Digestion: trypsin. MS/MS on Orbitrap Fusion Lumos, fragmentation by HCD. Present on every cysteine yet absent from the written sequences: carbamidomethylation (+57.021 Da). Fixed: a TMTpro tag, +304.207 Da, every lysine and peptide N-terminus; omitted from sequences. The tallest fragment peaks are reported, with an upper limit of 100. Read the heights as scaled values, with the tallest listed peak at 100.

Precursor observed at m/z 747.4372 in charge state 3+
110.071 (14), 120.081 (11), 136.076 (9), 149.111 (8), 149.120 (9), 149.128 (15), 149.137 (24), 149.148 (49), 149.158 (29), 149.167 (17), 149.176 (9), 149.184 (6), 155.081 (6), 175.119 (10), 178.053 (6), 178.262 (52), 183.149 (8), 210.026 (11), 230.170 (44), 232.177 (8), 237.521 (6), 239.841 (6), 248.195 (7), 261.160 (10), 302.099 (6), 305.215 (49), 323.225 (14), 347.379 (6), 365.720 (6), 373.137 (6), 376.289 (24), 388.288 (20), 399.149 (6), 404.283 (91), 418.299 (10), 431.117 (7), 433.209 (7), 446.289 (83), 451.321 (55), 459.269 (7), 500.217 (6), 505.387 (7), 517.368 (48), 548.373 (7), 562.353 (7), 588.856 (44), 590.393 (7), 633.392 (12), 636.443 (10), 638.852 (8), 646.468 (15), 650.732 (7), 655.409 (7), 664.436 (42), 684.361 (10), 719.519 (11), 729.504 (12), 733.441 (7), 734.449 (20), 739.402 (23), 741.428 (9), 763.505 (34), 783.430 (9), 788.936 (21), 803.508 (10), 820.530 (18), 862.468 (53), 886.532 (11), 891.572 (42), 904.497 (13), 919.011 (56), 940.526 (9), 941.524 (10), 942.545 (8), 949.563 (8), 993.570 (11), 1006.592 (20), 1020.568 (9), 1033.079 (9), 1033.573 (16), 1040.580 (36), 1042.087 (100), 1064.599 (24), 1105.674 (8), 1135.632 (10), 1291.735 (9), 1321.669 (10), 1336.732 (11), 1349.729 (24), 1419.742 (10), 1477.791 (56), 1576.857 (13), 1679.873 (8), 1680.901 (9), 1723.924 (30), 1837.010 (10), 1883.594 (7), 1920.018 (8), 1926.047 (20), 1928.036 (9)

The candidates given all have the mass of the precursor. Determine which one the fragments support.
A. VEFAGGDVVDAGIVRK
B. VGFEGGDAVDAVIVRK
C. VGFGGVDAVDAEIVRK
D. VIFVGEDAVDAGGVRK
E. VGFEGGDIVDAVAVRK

Answer: D
Matched fragment ions of the b and y series: 4 for A, 4 for B, 4 for C, 24 for D and 4 for E.

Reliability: 99%
Marked peaks:
| m/z | ion |
|---|---|
| 404.28 | b1 |
| 446.29 | y6^2+ |
| 1477.79 | b12 |
| 919.01 | y15^2+ |
| 451.32 | y1 |
| 862.47 | y14^2+ |
| 305.22 | tag ion |
| 517.37 | b2 |
| 588.86 | y9^2+ |
| 664.44 | b3 |
| 891.57 | y6 |
| 763.51 | b4 |
| 1723.92 | y14 |
| 1064.60 | b7 |
| 1349.73 | b10 |
| 376.29 | a1 |
| 739.40 | y12^2+ |
| 788.94 | y13^2+ |
| 1006.59 | y7 |
| 820.53 | b5 |
| 1576.86 | y13 |
| 120.08 | imm. F |
| 1837.01 | y15 |
| 1135.63 | b8 |
| 803.51 | y5-17 |
| 636.44 | a3 |
| 261.16 | int(IF) |
| 741.43 | precursor-18^3+ |
| 1291.74 | y10 |
| 1105.67 | y8 |
| 949.56 | b6 |
| 433.21 | int(FVGE) |
| 590.39 | y2-17 |
| 373.14 | int(GEDA) |
| 302.10 | int(GED) |